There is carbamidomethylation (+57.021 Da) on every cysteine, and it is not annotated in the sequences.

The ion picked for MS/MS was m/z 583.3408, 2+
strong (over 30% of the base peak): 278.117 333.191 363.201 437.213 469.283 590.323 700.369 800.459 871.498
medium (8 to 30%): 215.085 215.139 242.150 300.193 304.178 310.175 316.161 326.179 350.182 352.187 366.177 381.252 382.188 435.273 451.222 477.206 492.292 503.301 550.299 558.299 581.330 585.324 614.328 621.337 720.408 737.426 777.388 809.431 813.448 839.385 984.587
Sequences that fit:
* VEHALIGIWK, 99%
Elemental formula: C56H88N14O13 | Theoretical neutral mass: 1164.6655 Da | Error: +1.3 ppm | Share of listed intensity explained: 24% | Backbone bonds with an ion: 7 of 9
Assignments:
m/z 333.191: y2
m/z 469.283: y8^2
m/z 437.213: b4
m/z 720.408: b7
m/z 550.299: b5
m/z 366.177: b3
m/z 503.301: y4
m/z 435.273: int HALI
m/z 316.161: y2-NH3

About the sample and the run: Sample organism: Arabidopsis thaliana. Sample conditions: extract: IgG bead affinity purification, in-gel tryptic digest. The peptides result from digestion with trypsin. Analysis was carried out on maXis.